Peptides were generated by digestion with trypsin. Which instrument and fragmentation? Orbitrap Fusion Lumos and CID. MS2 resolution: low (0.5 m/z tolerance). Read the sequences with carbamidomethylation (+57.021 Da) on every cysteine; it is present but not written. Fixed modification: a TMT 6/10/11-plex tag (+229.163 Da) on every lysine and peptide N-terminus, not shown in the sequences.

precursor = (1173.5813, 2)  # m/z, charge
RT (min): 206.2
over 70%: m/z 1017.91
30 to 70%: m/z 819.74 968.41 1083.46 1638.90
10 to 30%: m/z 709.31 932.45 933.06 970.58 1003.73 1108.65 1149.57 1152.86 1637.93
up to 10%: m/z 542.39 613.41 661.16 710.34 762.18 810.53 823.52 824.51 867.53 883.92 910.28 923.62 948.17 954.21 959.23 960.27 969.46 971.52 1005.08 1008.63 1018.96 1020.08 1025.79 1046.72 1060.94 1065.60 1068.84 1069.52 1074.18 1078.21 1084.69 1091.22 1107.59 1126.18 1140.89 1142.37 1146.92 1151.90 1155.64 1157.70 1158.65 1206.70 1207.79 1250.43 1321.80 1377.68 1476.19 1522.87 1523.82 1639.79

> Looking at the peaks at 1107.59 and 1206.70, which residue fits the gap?
Subtraction gives 99.11, which matches the residue mass of valine (V) (99.07).

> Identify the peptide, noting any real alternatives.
{"VVNAPIFHVNSDDPEAVMY": "confident, 99%"}

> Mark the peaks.
709.31 y6, 1523.82 y13, 867.53 y15 2+ +PI, 542.39 b3 +VVN, 613.41 b4 +A, 823.52 b6 +PI, 970.58 b7 +F, 1107.59 b8 +H, 1206.70 b9 +V, 1522.87 b12 +NSD, 1637.93 b13 +D, 819.74 b13 2+, 932.45 b15 2+ +PE, 968.41 b16 2+ +A, 1017.91 b17 2+ +V, 1083.46 b18 2+ +M, 971.52 b7 isotope, 1638.90 b13 isotope

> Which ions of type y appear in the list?
y6, y13 and y15.

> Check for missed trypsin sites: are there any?
No missed cleavages.

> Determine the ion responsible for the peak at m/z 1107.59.
It is b8 at m/z 1107.59: the first 8 residues (VVNAPIFH), charge 1+.

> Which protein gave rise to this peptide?
2-oxoglutarate dehydrogenase complex component E1 (Ogdh, Q5XI78), residues 467 to 485.